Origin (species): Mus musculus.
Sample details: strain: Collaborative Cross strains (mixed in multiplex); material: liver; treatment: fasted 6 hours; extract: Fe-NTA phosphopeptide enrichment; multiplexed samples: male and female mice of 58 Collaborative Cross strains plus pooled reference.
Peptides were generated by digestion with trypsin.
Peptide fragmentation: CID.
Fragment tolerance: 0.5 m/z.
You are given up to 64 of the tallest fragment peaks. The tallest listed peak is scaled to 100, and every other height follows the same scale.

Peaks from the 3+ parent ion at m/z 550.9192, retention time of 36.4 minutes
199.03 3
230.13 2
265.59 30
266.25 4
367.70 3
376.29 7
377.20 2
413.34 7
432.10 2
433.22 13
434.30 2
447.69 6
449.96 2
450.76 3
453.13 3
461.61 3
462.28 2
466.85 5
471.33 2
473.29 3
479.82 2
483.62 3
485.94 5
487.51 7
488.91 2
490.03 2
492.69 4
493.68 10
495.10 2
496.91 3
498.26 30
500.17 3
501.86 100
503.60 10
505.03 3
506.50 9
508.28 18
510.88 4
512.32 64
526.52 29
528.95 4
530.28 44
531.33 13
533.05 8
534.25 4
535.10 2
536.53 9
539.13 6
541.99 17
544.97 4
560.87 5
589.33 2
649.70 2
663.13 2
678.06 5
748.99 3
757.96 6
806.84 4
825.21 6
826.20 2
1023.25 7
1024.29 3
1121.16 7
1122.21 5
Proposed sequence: (tmt)-QC(cam)C(cam)FS(ph)EPGK(tmt)
Posterior probability: 0.99
Other candidates: none found
Modified residues: a TMT 6/10/11-plex tag on the N-terminus, carbamidomethylation on C2, carbamidomethylation on C3, phosphorylation on S5 and a TMT 6/10/11-plex tag on K9
Calculated mass: 1649.7349 Da
Mass error: +0.6 ppm
Explained intensity: 34%
Backbone bonds with an ion: 4 of 8
Protein's organism: Mus musculus
Order not shown by the fragments: Q1-F4, S5-E6
Explained peaks:
199.03 3 ?
230.13 2 ?
265.59 30 y3++
266.25 4 ?
367.70 3 ?
376.29 7 y1
377.20 2 y1 M+1
413.34 7 ?
432.10 2 ?
433.22 13 y2
434.30 2 y2 M+1
447.69 6 b5-H3PO4++
449.96 2 ?
450.76 3 ?
453.13 3 ?
461.61 3 ?
462.28 2 ?
466.85 5 ?
471.33 2 ?
473.29 3 ?
479.82 2 ?
483.62 3 ?
485.94 5 ?
487.51 7 ?
488.91 2 ?
490.03 2 ?
492.69 4 ?
493.68 10 ?
495.10 2 ?
496.91 3 ?
498.26 30 ?
500.17 3 b2-H2O
501.86 100 ?
503.60 10 ?
505.03 3 ?
506.50 9 ?
508.28 18 ?
510.88 4 ?
512.32 64 b6-H3PO4++ or y3-H2O
526.52 29 ?
528.95 4 ?
530.28 44 y3
531.33 13 y3 M+1
533.05 8 ?
534.25 4 ?
535.10 2 ?
536.53 9 ?
539.13 6 ?
541.99 17 ?
544.97 4 ?
560.87 5 b7-H3PO4++
589.33 2 ?
649.70 2 ?
663.13 2 ?
678.06 5 ?
748.99 3 ?
757.96 6 ?
806.84 4 ?
825.21 6 b4
826.20 2 ?
1023.25 7 ?
1024.29 3 ?
1121.16 7 ?
1122.21 5 ?